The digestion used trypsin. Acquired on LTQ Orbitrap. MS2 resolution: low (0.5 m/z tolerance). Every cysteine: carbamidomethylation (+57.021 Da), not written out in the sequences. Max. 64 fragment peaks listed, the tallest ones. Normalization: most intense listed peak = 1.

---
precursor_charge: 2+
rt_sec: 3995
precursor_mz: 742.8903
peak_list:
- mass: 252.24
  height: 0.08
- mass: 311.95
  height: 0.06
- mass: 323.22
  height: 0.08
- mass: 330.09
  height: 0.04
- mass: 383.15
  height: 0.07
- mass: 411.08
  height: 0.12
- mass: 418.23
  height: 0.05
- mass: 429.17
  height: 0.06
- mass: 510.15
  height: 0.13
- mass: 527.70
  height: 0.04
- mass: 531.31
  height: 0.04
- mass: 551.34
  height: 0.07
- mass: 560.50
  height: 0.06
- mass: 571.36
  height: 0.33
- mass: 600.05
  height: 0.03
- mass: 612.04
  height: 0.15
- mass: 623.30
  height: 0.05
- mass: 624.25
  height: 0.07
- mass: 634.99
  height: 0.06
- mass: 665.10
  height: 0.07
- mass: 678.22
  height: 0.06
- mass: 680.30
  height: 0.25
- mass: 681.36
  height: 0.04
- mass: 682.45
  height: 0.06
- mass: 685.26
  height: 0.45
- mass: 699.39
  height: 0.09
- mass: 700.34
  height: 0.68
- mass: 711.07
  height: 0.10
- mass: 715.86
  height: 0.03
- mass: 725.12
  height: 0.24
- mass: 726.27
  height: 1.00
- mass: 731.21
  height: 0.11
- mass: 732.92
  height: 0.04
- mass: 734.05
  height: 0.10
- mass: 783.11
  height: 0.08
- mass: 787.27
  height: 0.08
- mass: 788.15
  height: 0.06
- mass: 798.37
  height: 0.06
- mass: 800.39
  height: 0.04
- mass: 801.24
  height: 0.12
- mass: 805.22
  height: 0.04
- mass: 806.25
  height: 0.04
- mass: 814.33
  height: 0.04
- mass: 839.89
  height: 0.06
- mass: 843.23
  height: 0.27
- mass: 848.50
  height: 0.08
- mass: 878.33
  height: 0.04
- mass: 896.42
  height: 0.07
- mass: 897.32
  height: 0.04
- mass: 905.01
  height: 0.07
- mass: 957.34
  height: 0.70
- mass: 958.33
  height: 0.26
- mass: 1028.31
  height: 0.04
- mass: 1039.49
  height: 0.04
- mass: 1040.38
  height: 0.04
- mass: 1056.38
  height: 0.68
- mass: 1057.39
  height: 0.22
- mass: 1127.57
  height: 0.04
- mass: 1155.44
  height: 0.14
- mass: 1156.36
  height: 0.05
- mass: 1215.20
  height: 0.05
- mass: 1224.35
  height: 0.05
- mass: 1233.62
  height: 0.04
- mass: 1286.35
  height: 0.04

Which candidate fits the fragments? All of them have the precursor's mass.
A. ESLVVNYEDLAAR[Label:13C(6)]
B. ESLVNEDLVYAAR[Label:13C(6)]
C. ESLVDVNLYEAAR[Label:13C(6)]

A. Count the b and y ions that match: 14 for A, 10 for B and 9 for C.

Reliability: 0.99
Peak annotations: 957.34: y8; 1056.38: y9; 843.23: y7; 958.33: y8 isotope; 680.30: y6; 1057.39: y9 isotope; 1155.44: y10; 510.15: b5-H2O; 411.08: b4-H2O; 734.05: prec-H2O^2+; 323.22: y3; 787.27: b7-H2O; 551.34: y5; 624.25: b6-H2O; 678.22: y12^2+; 311.95: b3-H2O; 429.17: b4; 418.23: y4-H2O; 1156.36: y10 isotope; 1233.62: b11; 330.09: b3; 805.22: b7; 681.36: y6 isotope; 1039.49: y9-NH3